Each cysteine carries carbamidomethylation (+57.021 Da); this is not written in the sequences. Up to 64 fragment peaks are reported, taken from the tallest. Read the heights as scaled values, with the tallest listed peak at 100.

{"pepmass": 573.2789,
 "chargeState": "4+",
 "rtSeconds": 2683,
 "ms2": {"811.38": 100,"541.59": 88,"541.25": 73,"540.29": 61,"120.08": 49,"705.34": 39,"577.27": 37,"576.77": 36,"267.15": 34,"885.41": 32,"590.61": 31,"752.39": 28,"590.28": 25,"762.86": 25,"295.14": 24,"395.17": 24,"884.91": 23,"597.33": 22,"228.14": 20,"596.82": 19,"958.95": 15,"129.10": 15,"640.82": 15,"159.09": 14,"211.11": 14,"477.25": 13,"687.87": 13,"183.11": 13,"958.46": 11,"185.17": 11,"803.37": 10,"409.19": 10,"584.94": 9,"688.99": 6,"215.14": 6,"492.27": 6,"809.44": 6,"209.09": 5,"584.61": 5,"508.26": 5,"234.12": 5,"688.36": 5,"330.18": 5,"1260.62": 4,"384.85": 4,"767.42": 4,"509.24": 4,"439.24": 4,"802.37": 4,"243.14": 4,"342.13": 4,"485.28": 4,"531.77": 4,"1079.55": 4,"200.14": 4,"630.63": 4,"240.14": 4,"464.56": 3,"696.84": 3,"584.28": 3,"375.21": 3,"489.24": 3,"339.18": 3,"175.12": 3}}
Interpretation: LNFFFPDEKPYSEEESRR
Assignment confidence: 99%
Modified residues: none
Molecular formula: C104H148N26O33
Calculated monoisotopic mass: 2289.0702 Da
Mass error: +7.1 ppm
Bonds covered: 9 of 17
Protein: Ectodysplasin-A (EDA, Q92838)
Order taken from the database: L1-N2, P10-R17
Ions assigned: F immonium at 120.08 | y1+ at 175.12 | a2+ at 200.14 | b2-NH3+ at 211.11 | b2+ at 228.14 | internal FF-CO at 267.15 | internal FF at 295.14 | internal PDE at 342.13 | b3+ at 375.21 | y9+++ at 384.85 | internal NFF at 409.19 | y13+++ at 541.25 | y13+++ isotope at 541.59 | y9++ at 576.77 | y9++ isotope at 577.27 | y14+++ at 590.28 | y14+++ isotope at 590.61 | y10++ at 640.82 | y11++ at 705.34 | y12++ at 762.86 | y13-H2O++ at 802.37 | y13++ at 811.38 | y14++ at 884.91 | y14++ isotope at 885.41 | y15++ at 958.46 | y15++ isotope at 958.95

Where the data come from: Species: Homo sapiens. Note that fragmentation was by HCD.